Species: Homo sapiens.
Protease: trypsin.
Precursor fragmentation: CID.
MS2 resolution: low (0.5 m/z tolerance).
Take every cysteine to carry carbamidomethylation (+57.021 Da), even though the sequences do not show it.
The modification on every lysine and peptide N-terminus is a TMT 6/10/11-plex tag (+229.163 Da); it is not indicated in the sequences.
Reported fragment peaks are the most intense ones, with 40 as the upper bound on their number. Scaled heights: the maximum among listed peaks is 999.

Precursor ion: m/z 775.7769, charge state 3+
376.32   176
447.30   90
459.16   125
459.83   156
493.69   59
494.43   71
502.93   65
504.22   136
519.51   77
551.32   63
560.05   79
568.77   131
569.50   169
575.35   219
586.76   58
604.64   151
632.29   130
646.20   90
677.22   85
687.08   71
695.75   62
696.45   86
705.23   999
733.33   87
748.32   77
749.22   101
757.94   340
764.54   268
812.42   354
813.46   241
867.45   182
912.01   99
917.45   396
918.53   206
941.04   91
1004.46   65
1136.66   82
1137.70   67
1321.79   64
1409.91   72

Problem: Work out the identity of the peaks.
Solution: 376.32 (y1 +K); 504.22 (y2 +Q); 575.35 (y3 +A); 646.20 (y4 +A); 733.33 (y5 +S); 917.45 (y7 +PS); 459.16 (y7^2); 1004.46 (y8 +S); 502.93 (y8^2); 560.05 (y9^2 +N); 812.42 (b5); 1136.66 (b8 +PQV); 568.77 (b8^2); 604.64 (b9^2 +A); 1321.79 (b10 +N); 705.23 (b11^2 +S); 748.32 (y13-18^2); 695.75 (b11-18^2); 867.45 (b15-18^2 or b15-17^2); 918.53 (y7 isotope); 1137.70 (b8 isotope)

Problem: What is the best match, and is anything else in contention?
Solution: LLEVQPQVANSPSSAAQK
Reliability: near certain

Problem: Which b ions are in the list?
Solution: b5, b8, b9, b10 and b11.

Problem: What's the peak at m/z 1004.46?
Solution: m/z 1004.46 is assigned as y8, that is, the last 8 residues (SPSSAAQK), charge 1+.

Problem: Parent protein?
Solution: EH domain-binding protein 1 (EHBP1, Q8NDI1), residues 954 to 971.

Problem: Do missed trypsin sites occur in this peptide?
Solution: None present.